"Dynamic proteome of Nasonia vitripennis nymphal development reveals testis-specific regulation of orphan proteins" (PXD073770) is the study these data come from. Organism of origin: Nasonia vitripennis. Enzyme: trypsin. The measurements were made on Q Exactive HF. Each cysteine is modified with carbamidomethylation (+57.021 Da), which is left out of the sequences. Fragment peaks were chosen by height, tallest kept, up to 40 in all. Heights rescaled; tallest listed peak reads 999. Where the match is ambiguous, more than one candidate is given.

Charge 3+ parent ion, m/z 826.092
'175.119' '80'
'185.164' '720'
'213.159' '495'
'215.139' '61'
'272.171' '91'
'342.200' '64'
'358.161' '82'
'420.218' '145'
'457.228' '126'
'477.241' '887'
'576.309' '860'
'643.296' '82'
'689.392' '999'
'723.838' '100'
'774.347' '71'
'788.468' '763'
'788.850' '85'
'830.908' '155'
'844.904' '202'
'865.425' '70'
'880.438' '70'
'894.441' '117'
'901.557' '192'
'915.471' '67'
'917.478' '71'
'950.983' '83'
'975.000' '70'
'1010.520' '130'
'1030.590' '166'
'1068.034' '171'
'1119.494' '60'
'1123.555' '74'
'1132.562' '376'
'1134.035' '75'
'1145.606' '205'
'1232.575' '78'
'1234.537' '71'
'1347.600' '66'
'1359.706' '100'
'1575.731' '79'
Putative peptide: VLEDADMSKKDVDEIVLVGGSTR - very high
Intensity explained: 89%
Organism: Nasonia vitripennis
Order not shown by the fragments: V1-L2, M7-K10, G20-T22
Peak assignments: y7+ = 689.39, y5+ = 477.24, y6+ = 576.31, y8+ = 788.47, a2+ = 185.16, b2+ = 213.16, y21++ = 1132.56, y11+ = 1145.61, b15++ = 844.90, y9+ = 901.56, y20++ = 1068.03, y10+ = 1030.59, y4+ = 420.22, y19++ = 1010.52, b4+ = 457.23, b16++ = 894.44, b13++ = 723.84, y13+ = 1359.71, b17++ = 950.98, int LED = 358.16, b6+ = 643.30, y1+ = 175.12, b14+ = 1575.73, b11+ = 1232.58, y21-H2O++ = 1123.56, y17++ = 917.48, y18++ = 975.00, b3+ = 342.20